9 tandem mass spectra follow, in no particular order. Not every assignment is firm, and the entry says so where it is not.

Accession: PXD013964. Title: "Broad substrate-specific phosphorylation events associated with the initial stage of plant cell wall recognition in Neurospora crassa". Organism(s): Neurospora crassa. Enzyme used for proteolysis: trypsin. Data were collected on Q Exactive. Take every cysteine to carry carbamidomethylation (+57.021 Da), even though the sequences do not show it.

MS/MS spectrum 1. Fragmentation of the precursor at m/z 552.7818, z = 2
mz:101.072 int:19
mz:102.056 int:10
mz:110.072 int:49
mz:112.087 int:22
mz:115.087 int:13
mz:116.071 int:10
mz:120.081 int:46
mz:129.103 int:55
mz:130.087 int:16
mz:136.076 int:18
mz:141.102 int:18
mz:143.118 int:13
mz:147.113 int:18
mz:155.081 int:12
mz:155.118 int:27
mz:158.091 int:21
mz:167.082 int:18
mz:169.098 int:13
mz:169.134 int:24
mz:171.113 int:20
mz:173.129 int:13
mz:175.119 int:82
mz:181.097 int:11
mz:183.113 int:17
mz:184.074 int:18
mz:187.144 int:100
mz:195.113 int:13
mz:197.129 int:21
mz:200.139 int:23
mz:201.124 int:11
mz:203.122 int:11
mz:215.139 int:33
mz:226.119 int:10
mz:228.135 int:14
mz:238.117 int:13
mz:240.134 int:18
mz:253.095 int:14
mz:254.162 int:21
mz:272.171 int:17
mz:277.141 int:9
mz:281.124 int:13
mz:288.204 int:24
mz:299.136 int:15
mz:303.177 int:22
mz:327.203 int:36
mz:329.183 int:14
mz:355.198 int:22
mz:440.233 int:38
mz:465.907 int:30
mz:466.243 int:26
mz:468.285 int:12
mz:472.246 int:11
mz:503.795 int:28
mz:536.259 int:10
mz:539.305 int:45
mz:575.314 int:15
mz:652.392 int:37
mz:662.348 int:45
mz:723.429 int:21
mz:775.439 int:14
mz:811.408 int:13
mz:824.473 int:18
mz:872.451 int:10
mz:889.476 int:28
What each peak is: 110.07 imm H | 112.09 imm R-NH3 | 158.09 y1-NH3 | 175.12 y1 | 183.11 b2-H3PO4 | 253.10 a2 | 303.18 y3 | 355.20 b4-H3PO4 | 440.23 y4 | 468.29 b5-H3PO4 | 503.80 precursor-H3PO4(2+) | 539.31 y5 | 652.39 y6 | 723.43 y7 | 824.47 y8
Sequences that fit:
1. S(ph)ITALVHGAR	95%
Calculated mass: 1103.5489 Da | Protein: Vacuolar membrane protease (9G6.250, Q1K7M0)

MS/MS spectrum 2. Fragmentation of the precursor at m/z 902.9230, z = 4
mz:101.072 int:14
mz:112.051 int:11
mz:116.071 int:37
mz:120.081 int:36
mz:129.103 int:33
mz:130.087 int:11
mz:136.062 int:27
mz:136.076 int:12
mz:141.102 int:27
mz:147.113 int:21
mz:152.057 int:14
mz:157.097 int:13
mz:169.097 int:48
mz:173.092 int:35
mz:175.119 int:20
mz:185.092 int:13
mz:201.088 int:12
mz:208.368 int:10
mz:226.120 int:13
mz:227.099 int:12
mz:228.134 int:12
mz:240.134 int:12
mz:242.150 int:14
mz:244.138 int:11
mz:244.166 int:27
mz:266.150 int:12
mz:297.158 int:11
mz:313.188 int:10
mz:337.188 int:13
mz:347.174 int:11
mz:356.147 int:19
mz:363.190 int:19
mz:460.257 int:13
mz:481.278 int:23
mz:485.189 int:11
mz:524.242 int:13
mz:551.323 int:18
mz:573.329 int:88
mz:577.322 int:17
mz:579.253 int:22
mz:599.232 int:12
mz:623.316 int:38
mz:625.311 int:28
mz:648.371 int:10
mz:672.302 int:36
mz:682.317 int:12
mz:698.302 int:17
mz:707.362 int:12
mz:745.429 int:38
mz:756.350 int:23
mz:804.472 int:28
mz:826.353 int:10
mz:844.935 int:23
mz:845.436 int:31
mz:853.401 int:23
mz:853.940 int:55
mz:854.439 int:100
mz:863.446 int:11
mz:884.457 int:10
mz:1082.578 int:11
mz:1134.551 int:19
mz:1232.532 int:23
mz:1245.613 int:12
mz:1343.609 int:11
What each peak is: 101.07 imm Q | 120.08 imm F | 129.10 a2 | 130.09 y1-NH3 | 147.11 y1 | 157.10 b2 | 226.12 b3-H2O | 240.13 int(APA) | 244.17 y2 | 266.15 int(PAP) | 313.19 y3-H3PO4 | 337.19 int(APAP) | 347.17 int(QFA) | 356.15 int(PEE) | 481.28 y5-H3PO4 | 485.19 int(PEEE) | 579.25 y5 | 599.23 int(PEEEN) | 623.32 y12-H3PO4(2+) | 672.30 y12(2+) | 698.30 y6-H2O | 707.36 y14-H3PO4(2+) | 756.35 y14(2+) | 826.35 y7-H2O | 1245.61 y12-H3PO4 | 1343.61 y12
Sequences that fit:
1. GVSSASASAPAPAPEEENVQFAPAPSSEVQHPAS(ph)PK	60%

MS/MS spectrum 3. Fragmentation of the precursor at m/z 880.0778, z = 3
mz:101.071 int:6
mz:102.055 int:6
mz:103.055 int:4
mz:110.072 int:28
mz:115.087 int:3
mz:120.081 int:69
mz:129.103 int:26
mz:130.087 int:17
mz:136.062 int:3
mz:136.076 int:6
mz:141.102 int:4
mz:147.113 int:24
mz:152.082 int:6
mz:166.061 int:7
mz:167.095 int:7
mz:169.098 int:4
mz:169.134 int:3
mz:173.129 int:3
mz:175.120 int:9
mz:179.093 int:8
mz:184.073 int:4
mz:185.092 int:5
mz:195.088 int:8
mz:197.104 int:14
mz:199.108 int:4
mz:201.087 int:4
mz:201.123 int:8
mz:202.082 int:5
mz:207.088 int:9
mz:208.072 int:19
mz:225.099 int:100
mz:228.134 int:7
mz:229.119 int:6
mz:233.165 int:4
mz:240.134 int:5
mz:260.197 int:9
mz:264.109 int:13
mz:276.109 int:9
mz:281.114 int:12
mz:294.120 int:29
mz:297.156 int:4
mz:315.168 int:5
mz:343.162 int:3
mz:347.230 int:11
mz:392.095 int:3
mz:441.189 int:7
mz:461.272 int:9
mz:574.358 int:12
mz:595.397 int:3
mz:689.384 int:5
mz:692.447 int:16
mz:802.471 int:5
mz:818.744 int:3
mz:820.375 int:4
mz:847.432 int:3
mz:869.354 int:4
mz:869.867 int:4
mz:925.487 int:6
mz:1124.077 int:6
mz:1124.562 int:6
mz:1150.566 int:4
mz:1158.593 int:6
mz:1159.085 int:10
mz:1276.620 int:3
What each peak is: 102.06 imm E | 110.07 imm H | 120.08 imm F | 129.10 y1-H2O | 130.09 y1-NH3 | 136.08 imm Y | 147.11 y1 | 173.13 int(SI-CO) | 184.07 int(NS-H2O) | 197.10 a2 | 201.12 int(SI) | 202.08 int(NS) | 207.09 b2-H2O | 225.10 b2 | 228.13 int(IN) | 229.12 int(EV) | 260.20 y2 | 294.12 b3-H3PO4 | 297.16 int(INS-H2O) | 315.17 int(INS) | 343.16 int(NEV) | 347.23 y3 | 392.10 b3 | 441.19 b4-H3PO4 | 461.27 y4 | 574.36 y5 | 689.38 y6 | 802.47 y7 | 869.35 b14(2+) | 925.49 y16(2+) | 1124.08 y19(2+) | 1158.59 y20-H3PO4(2+) | 1159.09 y20-H3PO4(2+) iso1
Sequences that fit:
1. SHS(ph)FSYPRPEPENEVLDINSIK	95%
Calculated mass: 2637.2112 Da | Protein: Transmembrane domain transporter (NCU03783, Q1K7A0)

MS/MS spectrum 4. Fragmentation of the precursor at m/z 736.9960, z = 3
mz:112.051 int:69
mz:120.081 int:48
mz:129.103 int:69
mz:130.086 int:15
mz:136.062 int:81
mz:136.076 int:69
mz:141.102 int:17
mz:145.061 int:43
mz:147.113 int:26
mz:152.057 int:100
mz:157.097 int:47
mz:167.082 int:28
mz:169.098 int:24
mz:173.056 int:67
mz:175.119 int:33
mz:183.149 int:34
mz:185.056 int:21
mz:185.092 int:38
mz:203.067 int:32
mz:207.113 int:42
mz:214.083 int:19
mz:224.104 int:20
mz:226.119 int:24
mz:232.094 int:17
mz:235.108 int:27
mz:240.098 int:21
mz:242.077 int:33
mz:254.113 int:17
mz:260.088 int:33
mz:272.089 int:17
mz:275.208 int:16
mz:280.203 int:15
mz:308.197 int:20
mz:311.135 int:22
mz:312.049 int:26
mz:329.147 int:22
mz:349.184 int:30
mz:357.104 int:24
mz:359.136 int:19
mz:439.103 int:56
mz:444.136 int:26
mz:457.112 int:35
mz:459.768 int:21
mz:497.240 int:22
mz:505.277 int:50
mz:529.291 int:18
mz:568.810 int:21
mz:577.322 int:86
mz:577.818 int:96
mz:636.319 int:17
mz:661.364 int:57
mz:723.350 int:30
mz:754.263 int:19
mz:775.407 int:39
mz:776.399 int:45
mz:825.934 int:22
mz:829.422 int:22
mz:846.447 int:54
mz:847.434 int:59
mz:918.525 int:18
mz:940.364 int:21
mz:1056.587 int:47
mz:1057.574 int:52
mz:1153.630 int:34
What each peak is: 129.10 y1-H2O | 130.09 y1-NH3 | 145.06 a2 | 147.11 y1 | 173.06 b2 | 232.09 a3 | 242.08 b3-H2O | 260.09 b3 | 275.21 y2 | 308.20 int(PPI) | 329.15 int(SPSG) | 357.10 b4-H2O | 444.14 b5-H2O | 568.81 y11-NH3(2+) | 577.32 y11(2+) | 661.36 y6 | 775.41 y7 | 829.42 y8-NH3 | 846.45 y8 | 1056.59 y10 | 1153.63 y11
Sequences that fit:
1. DGSDSPSGSVS(ph)PPIANGTNNKK	45%
2. DGSDS(ph)PSGSVSPPIANGTNNKK	20%
3. DGSDSPSGS(ph)VSPPIANGTNNKK	10%
4. DGSDSPS(ph)GSVSPPIANGTNNKK	10%
Protein: GTP cyclohydrolase 1 (gch-1, P51599)

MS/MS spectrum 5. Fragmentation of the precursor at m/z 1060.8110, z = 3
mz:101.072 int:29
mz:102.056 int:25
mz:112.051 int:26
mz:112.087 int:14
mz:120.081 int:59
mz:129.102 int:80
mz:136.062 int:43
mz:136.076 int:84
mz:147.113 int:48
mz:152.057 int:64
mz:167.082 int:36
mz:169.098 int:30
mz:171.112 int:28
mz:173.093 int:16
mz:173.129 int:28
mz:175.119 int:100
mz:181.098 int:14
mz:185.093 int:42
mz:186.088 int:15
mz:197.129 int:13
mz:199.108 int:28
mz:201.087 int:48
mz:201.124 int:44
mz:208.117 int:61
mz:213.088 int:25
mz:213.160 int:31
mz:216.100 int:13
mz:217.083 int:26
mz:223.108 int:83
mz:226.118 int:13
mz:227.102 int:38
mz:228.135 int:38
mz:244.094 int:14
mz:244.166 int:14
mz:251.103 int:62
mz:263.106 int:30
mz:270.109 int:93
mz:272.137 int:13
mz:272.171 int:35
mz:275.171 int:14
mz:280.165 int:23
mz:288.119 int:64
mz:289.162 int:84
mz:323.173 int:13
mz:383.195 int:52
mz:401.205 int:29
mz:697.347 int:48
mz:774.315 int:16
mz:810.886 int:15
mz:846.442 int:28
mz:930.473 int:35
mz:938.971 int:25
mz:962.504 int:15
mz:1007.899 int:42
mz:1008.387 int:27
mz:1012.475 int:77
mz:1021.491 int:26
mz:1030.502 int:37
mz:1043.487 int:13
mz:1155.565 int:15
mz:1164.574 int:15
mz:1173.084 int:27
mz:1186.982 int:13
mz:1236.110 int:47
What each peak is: 102.06 imm E | 112.09 imm R-NH3 | 136.08 imm Y | 173.09 a2 | 175.12 y1 | 201.09 b2 | 270.11 b3-H2O | 272.14 y3-NH3 | 288.12 b3 | 289.16 y3 | 383.20 b4-H2O | 401.21 b4 | 697.35 y14(2+) | 930.47 y19-NH3(2+) | 938.97 y19(2+) | 1030.50 y22-H3PO4(2+) | 1043.49 y11 | 1173.08 y25-H3PO4(2+)
Sequences that fit:
1. AESLLGS(ph)PTSGGS(ph)PVSLSPRPSSSVSGSYGGR	60%
2. AESLLGS(ph)PTSGGSPVSLS(ph)PRPSSSVSGSYGGR	10%

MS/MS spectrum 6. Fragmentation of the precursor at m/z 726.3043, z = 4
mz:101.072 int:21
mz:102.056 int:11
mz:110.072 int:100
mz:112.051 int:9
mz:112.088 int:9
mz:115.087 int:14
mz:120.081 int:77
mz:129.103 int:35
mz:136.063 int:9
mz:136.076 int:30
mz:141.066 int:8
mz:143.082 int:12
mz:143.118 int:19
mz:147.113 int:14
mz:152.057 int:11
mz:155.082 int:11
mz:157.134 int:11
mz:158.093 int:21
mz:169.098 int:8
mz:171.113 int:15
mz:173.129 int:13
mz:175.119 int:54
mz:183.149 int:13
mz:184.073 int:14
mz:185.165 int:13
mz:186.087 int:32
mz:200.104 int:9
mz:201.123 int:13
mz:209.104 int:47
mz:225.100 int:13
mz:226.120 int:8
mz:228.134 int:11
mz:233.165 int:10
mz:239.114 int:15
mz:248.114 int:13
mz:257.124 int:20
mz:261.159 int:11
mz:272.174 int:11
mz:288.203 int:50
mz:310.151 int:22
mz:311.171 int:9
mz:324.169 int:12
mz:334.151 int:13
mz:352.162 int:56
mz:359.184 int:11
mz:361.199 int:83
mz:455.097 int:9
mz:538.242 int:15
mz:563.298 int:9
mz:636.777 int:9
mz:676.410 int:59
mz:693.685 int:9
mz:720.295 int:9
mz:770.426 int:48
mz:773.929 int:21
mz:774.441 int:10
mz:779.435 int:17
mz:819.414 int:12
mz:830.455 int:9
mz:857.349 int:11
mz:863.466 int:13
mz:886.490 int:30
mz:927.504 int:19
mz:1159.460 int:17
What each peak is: none made
Sequences that fit: no confident match

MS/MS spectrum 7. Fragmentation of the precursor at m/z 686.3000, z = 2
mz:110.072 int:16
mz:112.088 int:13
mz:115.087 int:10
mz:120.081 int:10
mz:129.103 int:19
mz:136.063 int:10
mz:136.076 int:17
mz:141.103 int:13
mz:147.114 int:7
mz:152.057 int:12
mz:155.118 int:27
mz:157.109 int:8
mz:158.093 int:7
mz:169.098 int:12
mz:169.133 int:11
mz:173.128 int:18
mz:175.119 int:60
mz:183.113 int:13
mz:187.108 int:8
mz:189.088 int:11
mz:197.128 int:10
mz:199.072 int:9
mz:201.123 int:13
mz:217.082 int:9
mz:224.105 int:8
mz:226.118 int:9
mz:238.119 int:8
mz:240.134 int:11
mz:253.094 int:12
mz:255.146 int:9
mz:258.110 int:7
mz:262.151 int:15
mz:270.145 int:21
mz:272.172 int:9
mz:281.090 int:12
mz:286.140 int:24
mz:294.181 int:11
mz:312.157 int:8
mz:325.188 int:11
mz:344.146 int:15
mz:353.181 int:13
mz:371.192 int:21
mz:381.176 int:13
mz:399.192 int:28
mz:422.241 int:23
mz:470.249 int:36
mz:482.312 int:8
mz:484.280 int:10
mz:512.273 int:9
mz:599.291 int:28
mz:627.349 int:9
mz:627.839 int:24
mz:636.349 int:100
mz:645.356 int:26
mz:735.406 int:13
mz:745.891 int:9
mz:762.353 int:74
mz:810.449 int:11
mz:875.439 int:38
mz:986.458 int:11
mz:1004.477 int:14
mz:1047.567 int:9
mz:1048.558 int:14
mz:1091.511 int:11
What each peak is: 110.07 imm H | 112.09 imm R-NH3 | 136.08 imm Y | 157.11 y1-H2O | 158.09 y1-NH3 | 175.12 y1 | 183.11 b2-H3PO4 | 253.09 a2 | 262.15 y2 | 270.15 b3-H3PO4 | 281.09 b2 | 399.19 b4-H3PO4 | 470.25 y4 | 512.27 b5-H3PO4 | 599.29 y5 | 762.35 y6 | 875.44 y7 | 1004.48 y8 | 1091.51 y9
Sequences that fit:
1. S(ph)LSEIYEAHSR	85%
2. SLS(ph)EIYEAHSR	10%
Calculated mass: 1370.5868 Da | Protein: Peroxisomal membrane protein PEX14 (pex33, Q7RY61)

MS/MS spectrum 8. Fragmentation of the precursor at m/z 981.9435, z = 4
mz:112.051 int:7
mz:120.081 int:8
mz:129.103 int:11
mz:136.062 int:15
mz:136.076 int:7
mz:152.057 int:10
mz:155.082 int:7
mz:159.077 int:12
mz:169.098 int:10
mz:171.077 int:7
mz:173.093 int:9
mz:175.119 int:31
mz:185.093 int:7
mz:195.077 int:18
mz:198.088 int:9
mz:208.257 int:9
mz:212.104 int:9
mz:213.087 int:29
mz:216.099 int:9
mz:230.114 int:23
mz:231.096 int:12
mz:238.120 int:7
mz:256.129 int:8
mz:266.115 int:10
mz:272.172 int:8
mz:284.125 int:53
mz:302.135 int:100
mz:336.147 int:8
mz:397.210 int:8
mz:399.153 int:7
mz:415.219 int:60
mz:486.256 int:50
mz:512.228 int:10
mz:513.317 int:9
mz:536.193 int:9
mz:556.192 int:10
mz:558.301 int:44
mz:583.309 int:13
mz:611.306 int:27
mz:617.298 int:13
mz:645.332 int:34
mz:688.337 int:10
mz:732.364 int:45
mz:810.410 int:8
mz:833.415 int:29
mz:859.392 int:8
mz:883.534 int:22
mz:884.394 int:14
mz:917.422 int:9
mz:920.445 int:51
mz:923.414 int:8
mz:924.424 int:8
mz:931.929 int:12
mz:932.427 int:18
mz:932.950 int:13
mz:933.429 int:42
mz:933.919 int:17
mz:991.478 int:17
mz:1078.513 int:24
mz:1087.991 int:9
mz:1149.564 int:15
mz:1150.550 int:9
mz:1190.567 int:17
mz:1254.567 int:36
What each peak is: 136.08 imm Y | 155.08 int(TA-H2O) | 159.08 int(SA) | 169.10 int(PA) | 173.09 int(TA) | 175.12 y1 | 185.09 int(SP) | 198.09 int(NT-H2O) | 212.10 int(PN) | 213.09 b2-H2O | 216.10 int(NT) | 230.11 int(AAS) | 231.10 b2 | 238.12 int(PSA-H2O) | 256.13 int(PSA) | 284.13 b3-H2O | 302.14 b3 | 397.21 b4-H2O | 415.22 b4 | 486.26 b5 | 558.30 y5 | 617.30 b6 | 645.33 y6 | 688.34 b7 | 732.36 y7 | 833.42 y8 | 920.45 y9 | 924.42 y37(4+) | 991.48 y10 | 1078.51 y11
Sequences that fit:
1. (ac)-STAIAMAAS(ph)PAPHDRPNYGSDVSANTAASASTSSPSAQR	80%

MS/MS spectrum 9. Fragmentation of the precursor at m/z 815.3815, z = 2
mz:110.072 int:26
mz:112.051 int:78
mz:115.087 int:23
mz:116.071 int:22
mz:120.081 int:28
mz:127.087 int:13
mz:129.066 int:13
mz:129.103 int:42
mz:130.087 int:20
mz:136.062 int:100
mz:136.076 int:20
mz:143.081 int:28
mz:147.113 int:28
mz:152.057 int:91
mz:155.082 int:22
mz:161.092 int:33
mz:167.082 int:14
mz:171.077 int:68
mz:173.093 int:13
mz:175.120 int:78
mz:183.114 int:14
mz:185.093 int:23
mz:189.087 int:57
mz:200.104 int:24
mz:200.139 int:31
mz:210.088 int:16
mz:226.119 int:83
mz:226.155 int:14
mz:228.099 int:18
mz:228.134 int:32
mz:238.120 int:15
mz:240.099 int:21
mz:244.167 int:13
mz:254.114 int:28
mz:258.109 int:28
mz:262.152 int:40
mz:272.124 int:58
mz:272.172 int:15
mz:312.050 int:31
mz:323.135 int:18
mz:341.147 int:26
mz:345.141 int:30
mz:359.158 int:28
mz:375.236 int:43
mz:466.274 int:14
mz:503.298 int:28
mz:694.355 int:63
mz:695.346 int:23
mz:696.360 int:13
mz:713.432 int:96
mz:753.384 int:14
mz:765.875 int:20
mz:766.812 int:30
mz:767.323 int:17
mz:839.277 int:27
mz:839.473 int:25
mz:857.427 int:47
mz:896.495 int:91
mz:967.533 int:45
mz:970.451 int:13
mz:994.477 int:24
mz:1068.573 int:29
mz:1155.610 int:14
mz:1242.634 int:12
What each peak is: 161.09 a2 | 171.08 b2-H2O | 175.12 y1 | 189.09 b2 | 262.15 y2 | 272.12 b3-H2O | 359.16 b4-H2O | 375.24 y3 | 503.30 y4 | 713.43 y6 | 839.47 y8-H3PO4 | 896.50 y9-H3PO4 | 967.53 y10-H3PO4 | 994.48 y9 | 1068.57 y11-H3PO4 | 1155.61 y12-H3PO4
Sequences that fit:
1. STTSSTAGGS(ph)PLQLSR	99%
Calculated mass: 1628.7407 Da | Protein: Homeobox domain-containing protein (NCU03266, Q7SEG2)